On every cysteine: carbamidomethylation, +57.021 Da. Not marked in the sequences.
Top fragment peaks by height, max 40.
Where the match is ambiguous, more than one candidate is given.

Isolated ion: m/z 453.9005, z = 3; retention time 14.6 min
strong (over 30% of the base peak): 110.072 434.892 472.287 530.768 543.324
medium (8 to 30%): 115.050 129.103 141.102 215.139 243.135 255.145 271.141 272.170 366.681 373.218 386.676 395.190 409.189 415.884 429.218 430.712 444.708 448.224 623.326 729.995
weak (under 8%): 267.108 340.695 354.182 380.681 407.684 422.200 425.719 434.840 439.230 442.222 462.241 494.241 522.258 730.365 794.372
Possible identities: {"GK[+114.0429]HENHAVTPR": "confident"}
Modified residues: a diglycine remnant of ubiquitin on K2; Chemical formula: C56H90N22O18; Precursor mass error: -0.5 ppm; Share of listed intensity explained: 68%; Source protein: Activating signal cointegrator 1 complex subunit 3 (Ascc3, E9PZJ8); Location: 2097-2107; Organism: Mus musculus; Neutral mass: 1358.680 Da; Residues whose order the peaks leave open: E4-N5, P10-R11
Peak labels: y9++ (530.768), y4 (472.287), y5 (543.324), y10+++ (434.892), immonium H (110.072), b7++ (444.708), y3 (373.218), b6++ (409.189), y2 (272.170), y2-NH3 (255.145), prec-NH3+++ (448.224), y6++ (340.695), HE internal (267.108), y9-NH3++ (522.258), y8++ (462.241), b8++ (494.241), y9+++ (354.182)

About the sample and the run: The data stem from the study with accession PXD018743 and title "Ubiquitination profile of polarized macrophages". The sample was obtained from Mus musculus. The sample: material: macrophages; treatment: vehicle (PBS); extract: K-ε-GG ubiquitin remnant peptide enrichment. Enzymatic digestion was performed using trypsin. Instrument: Q Exactive (fragmentation by HCD).